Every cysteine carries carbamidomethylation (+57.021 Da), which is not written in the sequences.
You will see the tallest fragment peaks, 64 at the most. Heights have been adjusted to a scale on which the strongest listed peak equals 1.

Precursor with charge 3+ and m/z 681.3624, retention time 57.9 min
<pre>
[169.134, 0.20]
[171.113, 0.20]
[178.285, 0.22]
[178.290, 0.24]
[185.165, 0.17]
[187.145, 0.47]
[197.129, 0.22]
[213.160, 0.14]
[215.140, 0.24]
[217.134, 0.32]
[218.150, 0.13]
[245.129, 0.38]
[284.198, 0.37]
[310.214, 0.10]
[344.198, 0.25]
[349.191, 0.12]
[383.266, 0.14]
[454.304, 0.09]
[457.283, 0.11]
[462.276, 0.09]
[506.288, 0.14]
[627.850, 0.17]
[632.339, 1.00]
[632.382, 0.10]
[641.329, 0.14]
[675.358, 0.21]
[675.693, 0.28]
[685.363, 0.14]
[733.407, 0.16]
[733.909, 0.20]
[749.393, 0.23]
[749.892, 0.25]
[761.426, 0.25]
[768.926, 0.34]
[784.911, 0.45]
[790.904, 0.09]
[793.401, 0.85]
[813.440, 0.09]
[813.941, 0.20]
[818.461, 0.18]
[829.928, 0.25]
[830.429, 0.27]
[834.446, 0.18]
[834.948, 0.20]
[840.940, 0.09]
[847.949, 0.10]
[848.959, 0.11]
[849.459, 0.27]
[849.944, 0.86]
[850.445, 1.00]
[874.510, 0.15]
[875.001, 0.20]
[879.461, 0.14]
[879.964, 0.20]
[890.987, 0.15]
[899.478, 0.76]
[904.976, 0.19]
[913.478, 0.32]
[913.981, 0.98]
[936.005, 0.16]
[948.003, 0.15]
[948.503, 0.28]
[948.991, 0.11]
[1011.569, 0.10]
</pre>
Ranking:
#1 FPVISEDKDHIEGILMAK [99%]
Elemental formula: C92H148N22O28S | Calculated mass: 2041.0554 Da | Precursor error: +4.9 ppm | Bond coverage: 14 of 17 | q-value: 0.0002 | Neutral mass: 2041.065 Da
Peak labels: 217.134 a2, 218.150 y2, 245.129 b2, 284.198 internal-GIL, 310.214 internal-PVI, 344.198 b3, 349.191 y3, 457.283 b4, 462.276 y4, 506.288 y9(2+), 627.850 y11(2+), 632.339 y17(3+), 632.382 y6, 641.329 b11(2+), 675.358 p-18(3+), 675.693 p-17(3+), 685.363 y12(2+), 749.892 y13(2+), 761.426 y7, 790.904 b14(2+), 793.401 y14(2+), 840.940 y15-18(2+), 849.944 y15(2+), 850.445 y15(2+) 13C, 874.510 y8, 899.478 y16(2+), 948.003 y17(2+), 948.503 y17(2+) 13C, 1011.569 y9

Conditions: The sample derives from Escherichia coli. Experimental condition: fraction: peptide SEC fraction 8. Digestion of the proteins employed trypsin. Instrument: Orbitrap Fusion Lumos (fragmentation by HCD).